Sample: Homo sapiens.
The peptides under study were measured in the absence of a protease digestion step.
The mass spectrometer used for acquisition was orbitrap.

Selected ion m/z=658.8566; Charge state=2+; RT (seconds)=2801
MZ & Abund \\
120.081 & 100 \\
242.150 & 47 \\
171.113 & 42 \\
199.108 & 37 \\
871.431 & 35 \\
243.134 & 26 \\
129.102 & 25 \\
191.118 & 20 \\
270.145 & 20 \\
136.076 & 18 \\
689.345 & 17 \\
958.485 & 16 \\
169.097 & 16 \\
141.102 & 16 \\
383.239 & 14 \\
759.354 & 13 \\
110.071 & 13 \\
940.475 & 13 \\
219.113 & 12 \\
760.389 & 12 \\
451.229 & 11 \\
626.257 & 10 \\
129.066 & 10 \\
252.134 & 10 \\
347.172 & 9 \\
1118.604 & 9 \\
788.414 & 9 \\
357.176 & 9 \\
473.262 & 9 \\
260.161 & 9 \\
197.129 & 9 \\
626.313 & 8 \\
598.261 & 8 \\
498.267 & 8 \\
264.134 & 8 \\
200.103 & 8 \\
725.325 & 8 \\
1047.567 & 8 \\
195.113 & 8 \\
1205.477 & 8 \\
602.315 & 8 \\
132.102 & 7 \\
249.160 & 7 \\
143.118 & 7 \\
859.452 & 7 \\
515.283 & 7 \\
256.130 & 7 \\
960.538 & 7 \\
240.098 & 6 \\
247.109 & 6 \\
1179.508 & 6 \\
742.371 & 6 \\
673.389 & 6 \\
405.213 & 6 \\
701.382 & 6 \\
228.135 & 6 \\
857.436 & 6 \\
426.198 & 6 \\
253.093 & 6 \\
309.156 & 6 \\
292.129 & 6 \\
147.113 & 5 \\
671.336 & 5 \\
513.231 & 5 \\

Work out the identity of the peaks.
a3 (242.150), a2 (171.113), b2 (199.108), y2-NH3 (243.134), b3 (270.145), b10 (958.485), b8 (759.354), b10-H2O (940.475), b3-H2O (252.134), y11 (1118.604), b4 (357.176), y2 (260.161), b7-H2O (626.313), y10 (1047.567), y1 (132.102), y10-H2O++ (515.283), int PAS (256.130), y9 (960.538), y6 (673.389), b5-H2O (426.198), b6-H2O (513.231)

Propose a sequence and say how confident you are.
TPASSSIDKAVQL (almost certain, 99%)

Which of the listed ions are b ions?
b2, b3, b4, b8 and b10.